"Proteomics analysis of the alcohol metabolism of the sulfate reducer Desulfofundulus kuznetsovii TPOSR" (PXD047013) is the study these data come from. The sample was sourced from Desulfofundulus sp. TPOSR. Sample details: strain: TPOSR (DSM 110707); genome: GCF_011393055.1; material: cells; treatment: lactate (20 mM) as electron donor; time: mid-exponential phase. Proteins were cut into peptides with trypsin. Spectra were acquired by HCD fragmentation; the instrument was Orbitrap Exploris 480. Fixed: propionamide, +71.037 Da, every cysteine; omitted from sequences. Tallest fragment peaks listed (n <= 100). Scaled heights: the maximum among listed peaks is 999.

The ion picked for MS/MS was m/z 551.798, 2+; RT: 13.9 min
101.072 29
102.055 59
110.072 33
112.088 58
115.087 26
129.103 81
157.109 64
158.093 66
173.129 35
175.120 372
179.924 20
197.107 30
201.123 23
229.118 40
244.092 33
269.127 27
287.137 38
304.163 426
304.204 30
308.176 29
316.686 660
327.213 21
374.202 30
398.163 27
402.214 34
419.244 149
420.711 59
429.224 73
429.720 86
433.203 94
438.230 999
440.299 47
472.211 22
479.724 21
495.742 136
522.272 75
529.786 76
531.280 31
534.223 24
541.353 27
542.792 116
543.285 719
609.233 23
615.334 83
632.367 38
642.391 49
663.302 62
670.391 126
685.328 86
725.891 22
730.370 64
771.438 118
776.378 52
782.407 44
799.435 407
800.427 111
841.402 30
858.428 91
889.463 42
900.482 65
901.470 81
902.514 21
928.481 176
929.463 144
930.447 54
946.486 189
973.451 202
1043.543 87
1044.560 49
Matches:
1) RGLITEEER 99%
Modifications: none | Molecular formula: C45H79N15O17 | Monoisotopic mass: 1101.5778 Da | Explained intensity: 48% | Source protein: DNA-directed RNA polymerase subunit beta' (rpoC, A0A1M6LZ86) | Order not shown by the fragments: none
Interpreted peaks:
  102.055 imm. E
  112.088 imm. R-NH3
  157.109 y1-H2O
  158.093 y1-NH3
  175.120 y1
  197.107 b2-NH3
  287.137 y2-NH3
  304.163 y2
  327.213 b3
  433.203 y3
  440.299 b4
  541.353 b5
  542.792 prec-H2O 2+
  543.285 prec-NH3 2+
  642.391 a6
  663.302 y5
  670.391 b6
  771.438 a7
  776.378 y6
  782.407 b7-NH3
  799.435 b7
  889.463 y7
  900.482 a8
  928.481 b8
  929.463 y8-NH3
  946.486 y8